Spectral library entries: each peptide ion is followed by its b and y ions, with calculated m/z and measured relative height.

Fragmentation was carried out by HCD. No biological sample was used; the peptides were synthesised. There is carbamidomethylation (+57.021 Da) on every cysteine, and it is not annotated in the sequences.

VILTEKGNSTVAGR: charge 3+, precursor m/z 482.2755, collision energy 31
mass = 175.1190; h = 12; ann = y1
mass = 213.1598; h = 37; ann = b2
mass = 232.1404; h = 2; ann = y2
mass = 303.1775; h = 11; ann = y3
mass = 326.2438; h = 2; ann = b3
mass = 402.2459; h = 7; ann = y4
mass = 445.2462; h = 20; ann = y9 2+
mass = 503.2936; h = 5; ann = y5
mass = 509.7674; h = 17; ann = y10 2+
mass = 560.2913; h = 50; ann = y11 2+
mass = 590.3256; h = 7; ann = y6
mass = 616.8333; h = 100; ann = y12 2+
mass = 673.3754; h = 12; ann = y13 2+
mass = 704.3686; h = 4; ann = y7
mass = 761.3900; h = 31; ann = y8
mass = 889.4850; h = 7; ann = y9

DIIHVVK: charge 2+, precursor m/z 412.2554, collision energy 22
mass = 147.1128; h = 16; ann = y1
mass = 229.1183; h = 35; ann = b2
mass = 241.6579; h = 1; ann = y4 2+
mass = 246.1812; h = 6; ann = y2
mass = 298.2000; h = 17; ann = y5 2+
mass = 339.2027; h = 1; ann = b6 2+
mass = 342.2024; h = 3; ann = b3
mass = 345.2496; h = 9; ann = y3
mass = 354.7420; h = 14; ann = y6 2+
mass = 479.2613; h = 8; ann = b4
mass = 482.3085; h = 33; ann = y4
mass = 578.3297; h = 13; ann = b5
mass = 595.3926; h = 100; ann = y5
mass = 677.3981; h = 15; ann = b6
mass = 708.4767; h = 1; ann = y6

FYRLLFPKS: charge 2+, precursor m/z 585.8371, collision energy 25
mass = 106.0499; h = 1; ann = y1
mass = 234.1448; h = 3; ann = y2
mass = 311.1390; h = 1; ann = b2
mass = 331.1976; h = 30; ann = y3
mass = 347.2078; h = 1; ann = b5 2+
mass = 420.7420; h = 3; ann = b6 2+
mass = 430.7713; h = 1; ann = y7 2+
mass = 467.2401; h = 2; ann = b3
mass = 469.2683; h = 11; ann = b7 2+
mass = 478.2660; h = 7; ann = y4
mass = 512.3029; h = 1; ann = y8 2+
mass = 533.3159; h = 10; ann = b8 2+
mass = 580.3242; h = 2; ann = b4
mass = 693.4083; h = 20; ann = b5
mass = 704.4341; h = 1; ann = y6
mass = 840.4767; h = 100; ann = b6
mass = 860.5353; h = 1; ann = y7
mass = 937.5294; h = 2; ann = b7
mass = 1023.5986; h = 1; ann = y8
mass = 1065.6244; h = 1; ann = b8

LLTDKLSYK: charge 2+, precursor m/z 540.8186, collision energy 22
mass = 147.1128; h = 12; ann = y1
mass = 227.1754; h = 57; ann = b2
mass = 310.1761; h = 5; ann = y2
mass = 328.2231; h = 7; ann = b3
mass = 397.2082; h = 7; ann = y3
mass = 427.7346; h = 60; ann = y7 2+
mass = 443.2500; h = 7; ann = b4
mass = 484.2766; h = 45; ann = y8 2+
mass = 510.2922; h = 7; ann = y4
mass = 571.3450; h = 3; ann = b5
mass = 638.3872; h = 11; ann = y5
mass = 684.4291; h = 4; ann = b6
mass = 753.4141; h = 12; ann = y6
mass = 771.4611; h = 3; ann = b7
mass = 854.4618; h = 100; ann = y7
mass = 934.5244; h = 7; ann = b8
mass = 967.5459; h = 7; ann = y8

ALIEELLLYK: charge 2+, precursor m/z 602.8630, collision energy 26
mass = 147.1128; h = 22; ann = y1
mass = 185.1284; h = 47; ann = b2
mass = 298.2125; h = 11; ann = b3
mass = 310.1761; h = 14; ann = y2
mass = 510.8024; h = 38; ann = y8 2+
mass = 649.4283; h = 11; ann = y5
mass = 778.4709; h = 37; ann = y6
mass = 907.5135; h = 86; ann = y7
mass = 1020.5976; h = 100; ann = y8

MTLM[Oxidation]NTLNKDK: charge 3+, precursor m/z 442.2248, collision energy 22
mass = 147.1128; h = 7; ann = y1
mass = 233.0954; h = 10; ann = b2
mass = 262.1397; h = 2; ann = y2
mass = 490.2475; h = 13; ann = y8 2+
mass = 504.2776; h = 9; ann = y4
mass = 546.7896; h = 56; ann = y9 2+
mass = 597.3134; h = 100; ann = y10 2+
mass = 617.3617; h = 5; ann = y5
mass = 832.4523; h = 2; ann = y7

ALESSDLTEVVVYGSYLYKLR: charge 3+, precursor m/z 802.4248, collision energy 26
mass = 175.1190; h = 6; ann = y1
mass = 185.1284; h = 39; ann = b2
mass = 314.1711; h = 8; ann = b3
mass = 794.9403; h = 13; ann = y13 2+
mass = 845.4642; h = 32; ann = y14 2+
mass = 902.0062; h = 10; ann = y15 2+
mass = 959.5197; h = 21; ann = y16 2+
mass = 999.5622; h = 14; ann = y8
mass = 1003.0356; h = 27; ann = y17 2+
mass = 1046.5516; h = 76; ann = y18 2+
mass = 1111.0730; h = 100; ann = y19 2+
mass = 1162.6255; h = 10; ann = y9
mass = 1261.6940; h = 9; ann = y10
mass = 1360.7623; h = 7; ann = y11
mass = 1459.8308; h = 6; ann = y12

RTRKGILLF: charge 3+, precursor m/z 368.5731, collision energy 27
mass = 166.0863; h = 47; ann = y1
mass = 271.6797; h = 1; ann = b4 2+
mass = 279.1703; h = 4; ann = y2
mass = 300.1904; h = 1; ann = b5 2+
mass = 356.7325; h = 8; ann = b6 2+
mass = 413.2745; h = 76; ann = b7 2+
mass = 469.8165; h = 100; ann = b8 2+
mass = 712.4576; h = 1; ann = b6
mass = 825.5417; h = 2; ann = b7

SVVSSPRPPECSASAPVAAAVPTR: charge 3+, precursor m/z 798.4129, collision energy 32
mass = 175.1190; h = 7; ann = y1
mass = 187.1077; h = 74; ann = b2
mass = 272.1661; h = 1; ann = y5 2+
mass = 286.1761; h = 21; ann = b3
mass = 357.2007; h = 1; ann = b7 2+
mass = 373.2194; h = 23; ann = y3
mass = 441.2638; h = 18; ann = y9 2+
mass = 460.2402; h = 2; ann = b5
mass = 472.2878; h = 10; ann = y4
mass = 476.7823; h = 1; ann = y10 2+
mass = 543.3250; h = 16; ann = y5
mass = 598.7900; h = 1; ann = b11 2+
mass = 614.3621; h = 24; ann = y6
mass = 642.3061; h = 1; ann = b12 2+
mass = 677.8246; h = 2; ann = b13 2+
mass = 685.3992; h = 45; ann = y7
mass = 713.3940; h = 8; ann = b7
mass = 721.3406; h = 1; ann = b14 2+
mass = 756.8592; h = 2; ann = b15 2+
mass = 784.4676; h = 12; ann = y8
mass = 805.3856; h = 1; ann = b16 2+
mass = 840.9223; h = 7; ann = y17 2+
mass = 881.5203; h = 100; ann = y9
mass = 890.4384; h = 1; ann = b18 2+
mass = 918.9729; h = 2; ann = y18 2+
mass = 952.5574; h = 8; ann = y10
mass = 967.4993; h = 28; ann = y19 2+
mass = 1011.0096; h = 12; ann = b21 2+
mass = 1011.0153; h = 12; ann = y20 2+
mass = 1036.5422; h = 4; ann = b10
mass = 1039.5895; h = 13; ann = y11
mass = 1054.5312; h = 40; ann = y21 2+
mass = 1104.0656; h = 32; ann = y22 2+
mass = 1110.6266; h = 3; ann = y12
mass = 1196.5729; h = 2; ann = b11
mass = 1197.6586; h = 3; ann = y13
mass = 1283.6049; h = 1; ann = b12
mass = 1354.6420; h = 2; ann = b13
mass = 1357.6892; h = 2; ann = y14
mass = 1441.6740; h = 3; ann = b14
mass = 1486.7318; h = 2; ann = y15
mass = 1512.7111; h = 11; ann = b15
mass = 1680.8374; h = 2; ann = y17

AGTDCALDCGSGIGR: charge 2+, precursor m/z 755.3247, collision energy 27
mass = 129.0659; h = 3; ann = b2
mass = 175.1190; h = 5; ann = y1
mass = 230.1135; h = 6; ann = b3
mass = 232.1404; h = 34; ann = y2
mass = 345.1405; h = 13; ann = b4
mass = 345.2245; h = 4; ann = y3
mass = 402.2459; h = 16; ann = y4
mass = 489.2780; h = 11; ann = y5
mass = 505.1711; h = 11; ann = b5
mass = 546.2994; h = 28; ann = y6
mass = 576.2083; h = 15; ann = b6
mass = 583.2581; h = 11; ann = y11 2+
mass = 640.7715; h = 3; ann = y12 2+
mass = 689.2923; h = 12; ann = b7
mass = 691.2953; h = 6; ann = y13 2+
mass = 706.3301; h = 52; ann = y7
mass = 719.8061; h = 4; ann = y14 2+
mass = 804.3193; h = 10; ann = b8
mass = 821.3571; h = 100; ann = y8
mass = 934.4411; h = 78; ann = y9
mass = 964.3499; h = 2; ann = b9
mass = 1005.4782; h = 56; ann = y10
mass = 1021.3713; h = 2; ann = b10
mass = 1108.4034; h = 1; ann = b11
mass = 1165.5089; h = 31; ann = y11
mass = 1278.5089; h = 3; ann = b13
mass = 1280.5358; h = 13; ann = y12
mass = 1381.5835; h = 1; ann = y13